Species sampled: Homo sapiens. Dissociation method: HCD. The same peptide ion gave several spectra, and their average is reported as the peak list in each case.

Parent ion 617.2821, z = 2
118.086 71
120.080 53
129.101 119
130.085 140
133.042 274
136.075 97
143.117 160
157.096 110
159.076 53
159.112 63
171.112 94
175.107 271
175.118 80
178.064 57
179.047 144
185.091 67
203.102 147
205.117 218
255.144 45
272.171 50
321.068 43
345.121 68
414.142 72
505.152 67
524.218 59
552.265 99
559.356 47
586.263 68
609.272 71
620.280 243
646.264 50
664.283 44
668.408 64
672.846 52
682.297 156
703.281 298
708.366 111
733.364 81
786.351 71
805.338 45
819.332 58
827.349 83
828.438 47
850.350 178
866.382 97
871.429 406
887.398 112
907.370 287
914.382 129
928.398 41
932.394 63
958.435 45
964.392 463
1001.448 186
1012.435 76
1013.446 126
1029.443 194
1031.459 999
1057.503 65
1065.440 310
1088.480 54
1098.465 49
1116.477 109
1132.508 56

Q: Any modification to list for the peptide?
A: Yes, specifically carbamidomethylation on C3.

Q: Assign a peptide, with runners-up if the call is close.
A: TTC(+57.02)YRPSYSV 0.99

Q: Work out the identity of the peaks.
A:
118.086 → y1
133.042 → C(cam) immonium
136.075 → Y immonium
175.107 → a2
185.091 → b2-H2O
203.102 → b2
205.117 → y2
345.121 → b3-H2O
552.265 → y5
664.283 → b5-H2O
682.297 → b5
708.366 → y6
866.382 → b7
871.429 → y7
1001.448 → a8
1013.446 → y8-H2O
1029.443 → b8
1031.459 → y8
1088.480 → a9
1098.465 → b9-H2O
1116.477 → b9
1132.508 → y9

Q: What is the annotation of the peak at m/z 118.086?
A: m/z 118.086 = y1; the last residue (V), charge 1+.

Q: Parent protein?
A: Keratin-associated protein 4-8 (KRTAP4-8, Q9BYQ9), residues 37 to 46.